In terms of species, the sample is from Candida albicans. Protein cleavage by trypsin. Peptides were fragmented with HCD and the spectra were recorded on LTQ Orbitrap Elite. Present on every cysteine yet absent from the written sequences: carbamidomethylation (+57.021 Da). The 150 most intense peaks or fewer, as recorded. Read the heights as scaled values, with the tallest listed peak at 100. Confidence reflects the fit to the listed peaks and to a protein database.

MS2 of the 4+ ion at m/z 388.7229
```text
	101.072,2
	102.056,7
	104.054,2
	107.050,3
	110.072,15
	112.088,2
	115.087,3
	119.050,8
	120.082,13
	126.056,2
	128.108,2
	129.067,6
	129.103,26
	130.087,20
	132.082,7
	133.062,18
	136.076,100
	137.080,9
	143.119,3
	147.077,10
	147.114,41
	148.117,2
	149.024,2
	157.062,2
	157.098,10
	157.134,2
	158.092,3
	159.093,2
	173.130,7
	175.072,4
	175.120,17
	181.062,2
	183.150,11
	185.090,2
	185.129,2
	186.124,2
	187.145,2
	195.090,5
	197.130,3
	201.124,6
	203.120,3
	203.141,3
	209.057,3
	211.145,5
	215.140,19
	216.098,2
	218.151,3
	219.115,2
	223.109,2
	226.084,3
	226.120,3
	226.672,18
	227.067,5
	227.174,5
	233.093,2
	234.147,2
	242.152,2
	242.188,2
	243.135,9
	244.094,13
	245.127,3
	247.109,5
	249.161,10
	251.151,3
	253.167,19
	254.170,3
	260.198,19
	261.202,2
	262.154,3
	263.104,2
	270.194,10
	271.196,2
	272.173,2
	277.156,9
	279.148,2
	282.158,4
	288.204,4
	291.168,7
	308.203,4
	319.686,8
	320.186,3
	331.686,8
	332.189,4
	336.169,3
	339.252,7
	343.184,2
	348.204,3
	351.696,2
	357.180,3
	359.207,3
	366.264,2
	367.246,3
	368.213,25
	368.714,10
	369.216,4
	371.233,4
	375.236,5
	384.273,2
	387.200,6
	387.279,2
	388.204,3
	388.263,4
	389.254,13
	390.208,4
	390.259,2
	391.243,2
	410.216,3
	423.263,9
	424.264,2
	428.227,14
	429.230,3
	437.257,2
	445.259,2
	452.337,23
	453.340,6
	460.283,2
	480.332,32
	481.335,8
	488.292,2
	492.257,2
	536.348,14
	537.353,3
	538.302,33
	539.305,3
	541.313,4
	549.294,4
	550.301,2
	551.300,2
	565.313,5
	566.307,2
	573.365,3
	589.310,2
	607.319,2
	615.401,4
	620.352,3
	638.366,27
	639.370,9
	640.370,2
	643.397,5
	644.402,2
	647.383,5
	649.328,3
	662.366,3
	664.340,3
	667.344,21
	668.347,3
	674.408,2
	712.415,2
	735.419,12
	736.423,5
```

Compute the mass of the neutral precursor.
The calculation (m/z − 1.00728) × 4 returns 1550.862 Da.

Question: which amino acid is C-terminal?
Residue: lysine (K).

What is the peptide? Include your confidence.
IRPIYSSPPIHGSK
Probability correct: 99%

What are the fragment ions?
y1 147.114
y2 234.147
y3 291.168
y4 428.227
y5 541.313
y6 638.366
y6^2 319.686
y7 735.419
y7^2 368.213
b2 270.194
b3 367.246
b4 480.332
b5 643.397
y1-H2O 129.103
y1-NH3 130.087
y4-H2O 410.216
y5-H2O^2 262.154
y6-H2O 620.352
y7-H2O^2 359.207
b2-NH3 253.167
b3-H2O^2 175.120
b6-H2O 712.415
a3 339.252
a4 452.337
a5 615.401
SS-CO internal 147.077
SS-H2O internal 157.062
SS internal 175.072
PI-CO internal 183.150
HG internal 195.090
PI internal 211.145
IY-CO internal 249.161
IH internal 251.151
IY internal 277.156
PIH internal 348.204
PPIH internal 445.259
PIHGS internal 492.257
PPIHGS internal 589.310
immonium H 110.072
immonium R-NH3 112.088
immonium Y 136.076
immonium Y 13C 137.080
y1 13C 148.117
b2-NH3 13C 254.170
b2 13C 271.196
y6^2 13C 320.186
y7^2 13C 368.714
y7^2 13C2 369.216
y4 13C 429.230
a4 13C 453.340
b4 13C 481.335
y6 13C 639.370
y6 13C2 640.370
b5 13C 644.402
y7 13C 736.423